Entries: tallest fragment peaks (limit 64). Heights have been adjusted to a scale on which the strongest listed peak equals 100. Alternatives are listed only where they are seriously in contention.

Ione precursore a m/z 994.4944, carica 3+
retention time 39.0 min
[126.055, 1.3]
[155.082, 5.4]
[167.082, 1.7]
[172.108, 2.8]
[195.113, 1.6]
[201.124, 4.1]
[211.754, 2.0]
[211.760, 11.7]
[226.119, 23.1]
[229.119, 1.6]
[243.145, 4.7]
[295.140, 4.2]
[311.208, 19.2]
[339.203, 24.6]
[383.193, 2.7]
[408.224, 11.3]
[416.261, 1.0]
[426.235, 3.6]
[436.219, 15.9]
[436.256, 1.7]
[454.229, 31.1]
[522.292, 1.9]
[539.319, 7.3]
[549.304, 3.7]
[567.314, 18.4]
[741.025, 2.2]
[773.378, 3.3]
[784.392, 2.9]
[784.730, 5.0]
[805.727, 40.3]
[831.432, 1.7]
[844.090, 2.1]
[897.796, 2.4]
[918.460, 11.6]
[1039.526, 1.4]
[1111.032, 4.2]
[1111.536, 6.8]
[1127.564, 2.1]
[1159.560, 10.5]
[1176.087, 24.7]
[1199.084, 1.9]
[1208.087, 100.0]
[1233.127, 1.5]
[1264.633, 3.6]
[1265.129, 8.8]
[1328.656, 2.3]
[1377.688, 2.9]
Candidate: DLPGAIPPPMSAAHQLQAM[+15.9949]HAQSAELQR
Confidence in the match: 0.65
Also possible: DLPGAIPPPM[+15.9949]SAAHQLQAMHAQSAELQR - 0.25
Localization is not certain.
Protein's organism: Homo sapiens
Assigned peaks, taking the likeliest candidate:
416.261 y3
831.432 y7
1039.526 y9
1111.032 y20(2+)
1159.560 y21(2+)
1208.087 y22(2+)
1264.633 y23(2+)
1328.656 y25(2+)
918.460 y26(3+)
229.119 b2
383.193 b4
454.229 b5
567.314 b6
1127.564 y21-64(2+)
1176.087 y22-64(2+)
1199.084 y22-18(2+)
436.219 b5-18
549.304 b6-18
201.124 a2
426.235 a5
539.319 a6
155.082 internal-PG
195.113 internal-PP
226.119 internal-PGA
339.203 internal-LPGA
436.256 internal-PGAIP
1111.536 y20(2+) iso1
1265.129 y23(2+) iso1

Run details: Source species: Homo sapiens. The protease here was trypsin. Precursor fragmentation: HCD.